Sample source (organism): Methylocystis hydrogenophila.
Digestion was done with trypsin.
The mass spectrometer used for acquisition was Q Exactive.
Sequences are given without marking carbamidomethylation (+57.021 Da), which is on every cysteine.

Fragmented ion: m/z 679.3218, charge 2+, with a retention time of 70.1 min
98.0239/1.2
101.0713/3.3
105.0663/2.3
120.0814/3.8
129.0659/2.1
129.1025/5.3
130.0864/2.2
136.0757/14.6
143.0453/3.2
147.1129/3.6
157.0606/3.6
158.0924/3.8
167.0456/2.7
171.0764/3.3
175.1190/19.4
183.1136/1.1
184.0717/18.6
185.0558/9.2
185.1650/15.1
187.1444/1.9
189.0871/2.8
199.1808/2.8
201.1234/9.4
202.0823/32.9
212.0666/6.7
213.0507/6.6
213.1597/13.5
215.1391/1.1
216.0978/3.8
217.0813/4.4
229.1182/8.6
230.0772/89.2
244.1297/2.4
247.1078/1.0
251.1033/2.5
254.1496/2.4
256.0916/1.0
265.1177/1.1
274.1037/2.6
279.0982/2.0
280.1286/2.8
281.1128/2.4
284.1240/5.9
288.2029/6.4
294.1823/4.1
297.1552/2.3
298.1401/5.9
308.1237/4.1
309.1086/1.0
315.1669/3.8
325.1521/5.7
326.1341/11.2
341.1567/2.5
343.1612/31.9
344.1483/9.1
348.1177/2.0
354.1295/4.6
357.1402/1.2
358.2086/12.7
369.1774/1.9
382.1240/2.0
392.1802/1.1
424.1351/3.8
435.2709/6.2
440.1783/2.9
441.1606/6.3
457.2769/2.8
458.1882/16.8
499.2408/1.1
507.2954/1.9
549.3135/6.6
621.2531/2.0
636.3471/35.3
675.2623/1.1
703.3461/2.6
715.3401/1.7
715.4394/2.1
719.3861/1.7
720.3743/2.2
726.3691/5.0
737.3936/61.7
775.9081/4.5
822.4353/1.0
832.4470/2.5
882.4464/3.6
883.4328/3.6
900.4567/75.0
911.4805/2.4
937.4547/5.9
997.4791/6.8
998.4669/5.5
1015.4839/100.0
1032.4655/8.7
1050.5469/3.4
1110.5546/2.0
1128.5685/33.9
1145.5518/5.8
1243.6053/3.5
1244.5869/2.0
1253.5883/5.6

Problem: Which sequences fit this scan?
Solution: NDLDYTSNFLR
Estimated confidence: 99%

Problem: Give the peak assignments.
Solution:
* 120.08 = imm F
* 136.08 = imm Y
* 158.09 = y1-NH3
* 171.08 = internal TS-H2O
* 175.12 = y1
* 189.09 = internal TS
* 201.12 = internal DL-CO
* 202.08 = a2
* 212.07 = b2-H2O
* 213.05 = b2-NH3
* 229.12 = internal DL
* 230.08 = b2
* 247.11 = internal YT-H2O
* 251.10 = internal DY-CO
* 265.12 = internal YT
* 279.10 = internal DY
* 288.20 = y2
* 315.17 = a3
* 325.15 = b3-H2O
* 326.13 = b3-NH3
* 343.16 = b3
* 392.18 = internal LDY
* 435.27 = y3
* 440.18 = b4-H2O
* 441.16 = b4-NH3
* 458.19 = b4
* 499.24 = y8-H2O^2
* 549.31 = y4
* 621.25 = b5
* 636.35 = y5
* 719.39 = y6-H2O
* 720.37 = y6-NH3
* 737.39 = y6
* 882.45 = y7-H2O
* 883.43 = y7-NH3
* 900.46 = y7
* 997.48 = y8-H2O
* 998.47 = y8-NH3
* 1015.48 = y8
* 1110.55 = y9-H2O
* 1128.57 = y9
* 1243.61 = y10
Likely co-fragmented peptide: TDGTLVSADKIDDTVNVFK/3 at m/z 680.02, with y1 147.11, b2 217.08, b3 274.10, y2 294.18, y4 507.30, y7 822.44, y9 1050.55